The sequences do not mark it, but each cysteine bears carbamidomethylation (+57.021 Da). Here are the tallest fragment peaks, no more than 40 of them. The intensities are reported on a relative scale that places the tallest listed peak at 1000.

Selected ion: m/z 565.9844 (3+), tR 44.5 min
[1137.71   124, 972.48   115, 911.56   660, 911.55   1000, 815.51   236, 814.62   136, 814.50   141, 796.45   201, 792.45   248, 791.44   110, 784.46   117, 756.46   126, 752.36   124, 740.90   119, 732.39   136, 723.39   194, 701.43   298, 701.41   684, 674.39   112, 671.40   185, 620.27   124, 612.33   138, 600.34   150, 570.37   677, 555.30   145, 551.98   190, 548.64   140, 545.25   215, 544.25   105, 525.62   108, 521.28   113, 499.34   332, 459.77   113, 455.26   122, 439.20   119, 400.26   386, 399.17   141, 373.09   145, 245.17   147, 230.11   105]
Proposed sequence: NAETQKIPLMAVVGPK [high]
Mods: none; Mass error: -4.5 ppm; Explained intensity: 31%; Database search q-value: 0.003; Neutral mass: 1694.931 Da; Order taken from the database: N1-I7, P8-L9, A11-V12, V13-K16
Explained peaks: y9 = 911.55, y7 = 701.41, y6 = 570.37, y4 = 400.26

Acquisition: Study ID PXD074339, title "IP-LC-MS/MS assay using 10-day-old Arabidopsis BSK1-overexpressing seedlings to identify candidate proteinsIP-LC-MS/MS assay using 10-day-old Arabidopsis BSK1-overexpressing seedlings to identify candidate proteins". The analysed material came from Arabidopsis thaliana. Sample details: material: seedlings; time: 10 days; extract: anti-GFP immunoprecipitation. Protease: trypsin. The instrument in this experiment was timsTOF Pro; ions were fragmented by CID.